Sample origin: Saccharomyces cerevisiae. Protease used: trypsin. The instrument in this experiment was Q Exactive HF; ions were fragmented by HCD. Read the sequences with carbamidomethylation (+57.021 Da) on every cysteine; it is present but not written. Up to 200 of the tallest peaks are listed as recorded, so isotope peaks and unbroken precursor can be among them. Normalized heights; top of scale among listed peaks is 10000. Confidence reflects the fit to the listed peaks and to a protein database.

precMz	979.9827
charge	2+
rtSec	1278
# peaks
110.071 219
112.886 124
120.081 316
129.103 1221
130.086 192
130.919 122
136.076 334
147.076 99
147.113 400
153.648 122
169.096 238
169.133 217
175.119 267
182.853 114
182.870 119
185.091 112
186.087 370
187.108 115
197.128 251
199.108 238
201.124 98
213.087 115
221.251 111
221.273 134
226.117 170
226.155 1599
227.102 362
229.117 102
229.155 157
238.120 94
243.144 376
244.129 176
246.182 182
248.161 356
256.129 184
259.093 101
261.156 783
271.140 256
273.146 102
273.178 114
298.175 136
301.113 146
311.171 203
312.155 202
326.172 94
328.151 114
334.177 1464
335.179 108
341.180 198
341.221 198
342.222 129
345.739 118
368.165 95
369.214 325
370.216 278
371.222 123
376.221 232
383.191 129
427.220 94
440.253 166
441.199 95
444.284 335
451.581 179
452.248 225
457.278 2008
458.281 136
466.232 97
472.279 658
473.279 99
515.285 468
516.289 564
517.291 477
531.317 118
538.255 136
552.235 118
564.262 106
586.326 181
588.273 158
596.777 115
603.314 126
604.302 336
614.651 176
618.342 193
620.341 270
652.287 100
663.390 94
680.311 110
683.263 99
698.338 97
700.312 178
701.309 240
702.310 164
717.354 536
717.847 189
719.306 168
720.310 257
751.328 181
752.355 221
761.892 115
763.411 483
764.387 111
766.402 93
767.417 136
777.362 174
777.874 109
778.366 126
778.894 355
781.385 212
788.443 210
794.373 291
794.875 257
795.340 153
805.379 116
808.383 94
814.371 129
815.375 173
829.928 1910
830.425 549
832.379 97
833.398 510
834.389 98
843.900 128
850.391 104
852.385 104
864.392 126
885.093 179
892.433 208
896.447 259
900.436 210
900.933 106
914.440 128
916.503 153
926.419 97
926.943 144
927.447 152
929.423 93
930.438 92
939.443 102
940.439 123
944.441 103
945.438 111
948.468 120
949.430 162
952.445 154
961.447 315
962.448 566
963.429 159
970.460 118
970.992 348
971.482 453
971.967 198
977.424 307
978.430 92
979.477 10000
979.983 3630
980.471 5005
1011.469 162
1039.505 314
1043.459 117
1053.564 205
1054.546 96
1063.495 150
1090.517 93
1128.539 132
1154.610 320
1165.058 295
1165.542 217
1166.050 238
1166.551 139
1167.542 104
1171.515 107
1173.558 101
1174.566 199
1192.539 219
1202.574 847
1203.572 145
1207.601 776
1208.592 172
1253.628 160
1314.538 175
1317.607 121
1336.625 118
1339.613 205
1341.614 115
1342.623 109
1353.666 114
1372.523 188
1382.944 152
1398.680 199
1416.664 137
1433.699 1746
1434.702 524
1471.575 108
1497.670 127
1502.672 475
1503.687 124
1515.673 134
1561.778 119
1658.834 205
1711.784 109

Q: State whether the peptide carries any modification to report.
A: No, nothing to report.

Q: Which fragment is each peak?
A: 120.081 = immonium F, 129.103 = y_1-18, 130.086 = y_1-17, 136.076 = immonium Y, 147.113 = y_1, 186.087 = b_2, 243.144 = y_2-18, 244.129 = y_2-17, 261.156 = y_2, 301.113 = b_3, 311.171 = int PVN, 312.155 = int PVD, 326.172 = int EPV, 341.180 = int DPK, 440.253 = y_4-17, 441.199 = int EPVD, 452.248 = int PKPE, 457.278 = y_4, 458.281 = y_4 M+1, 466.232 = b_9-17^2, 588.273 = b_11-17^2, 596.777 = b_11^2, 603.314 = y_5-17, 604.302 = y_10^2, 620.341 = y_5, 717.354 = y_12^2, 751.328 = int PVDEFY, 752.355 = b_7, 767.417 = y_6, 781.385 = y_13^2, 829.928 = y_14^2, 830.425 = y_14^2 M+1, 832.379 = b_8-17, 896.447 = y_7, 914.440 = y_16-17^2, 948.468 = b_9, 970.992 = precursor-18^2, 971.482 = precursor-17^2, 979.983 = precursor^2, 1011.469 = y_8, 1063.495 = b_10, 1192.539 = b_11, 1207.601 = y_10, 1336.625 = y_11, 1339.613 = b_12, 1416.664 = y_12-17, 1433.699 = y_12, 1434.702 = y_12 M+1, 1502.672 = b_13, 1503.687 = b_13 M+1, 1561.778 = y_13, 1658.834 = y_14

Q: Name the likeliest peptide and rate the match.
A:
1. NADPKPEPVDEFYPVNK (confidence 0.99)

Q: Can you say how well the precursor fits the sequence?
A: The calculated m/z comes out at 979.9784, for an error of +4.4 ppm.

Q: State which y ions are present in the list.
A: y1, y2, y4, y5, y6, y7, y8, y10, y11, y12, y13 and y14.

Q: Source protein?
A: Clustered mitochondria protein 1 (CLU1, Q03690), residues 854 to 870.

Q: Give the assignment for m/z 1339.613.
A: The peak at m/z 1339.613 is the ion b_12, which here means the first 12 residues (NADPKPEPVDEF), charge 1+.